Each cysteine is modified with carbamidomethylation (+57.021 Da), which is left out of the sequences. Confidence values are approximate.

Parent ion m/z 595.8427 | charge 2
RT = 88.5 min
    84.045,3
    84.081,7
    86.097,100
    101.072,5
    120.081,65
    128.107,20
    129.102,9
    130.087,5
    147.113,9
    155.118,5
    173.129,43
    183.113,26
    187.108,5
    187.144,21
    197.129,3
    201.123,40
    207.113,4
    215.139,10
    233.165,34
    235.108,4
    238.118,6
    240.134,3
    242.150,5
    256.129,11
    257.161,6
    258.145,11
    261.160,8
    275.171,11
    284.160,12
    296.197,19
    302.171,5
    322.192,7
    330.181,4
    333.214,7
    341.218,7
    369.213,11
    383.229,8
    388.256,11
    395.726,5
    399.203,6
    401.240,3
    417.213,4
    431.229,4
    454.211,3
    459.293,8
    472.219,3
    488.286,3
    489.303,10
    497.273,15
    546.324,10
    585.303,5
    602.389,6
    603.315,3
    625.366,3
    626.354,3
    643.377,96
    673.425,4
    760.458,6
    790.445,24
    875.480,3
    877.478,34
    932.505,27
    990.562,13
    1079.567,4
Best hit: VTLSFPSALQK, confident
Molecular formula: C55H91N13O16 | Species: Dicentrarchus labrax | Order not shown by the fragments: V1-T2
Interpreted peaks:
84.045 → imm. Q-NH3
84.081 → imm. K-NH3
86.097 → imm. L/I
101.072 → imm. Q
120.081 → imm. F
129.102 → y1-H2O
130.087 → y1-NH3
147.113 → y1
173.129 → a2
183.113 → b2-H2O
187.144 → internal TL-CO
197.129 → internal TL-H2O
201.123 → b2
207.113 → internal SF-CO
215.139 → internal TL
235.108 → internal SF
238.118 → internal PSA-H2O
242.150 → internal LQ
256.129 → internal PSA
257.161 → y2-H2O
258.145 → y2-NH3
275.171 → y2
284.160 → internal TLS-H2O
296.197 → b3-H2O
302.171 → internal TLS
322.192 → y6(2+)
369.213 → internal PSAL
383.229 → b4-H2O
388.256 → y3
395.726 → y7(2+)
401.240 → b4
459.293 → y4
497.273 → internal PSALQ
546.324 → y5
625.366 → y6-H2O
626.354 → y6-NH3
643.377 → y6
790.445 → y7
877.478 → y8
990.562 → y9
Probable co-eluting peptide: LFGDSALGVSVK (2+, m/z 596.83): b2 261.160, y3 333.214, y5 489.303, y6 602.389, y7 673.425, y8 760.458, y9 875.480, y10 932.505, y11 1079.567

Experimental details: Source species: Dicentrarchus labrax. Conditions of this sample: material: liver; time: 85 days of feeding. The protease used was trypsin. The measurements were made on Q Exactive.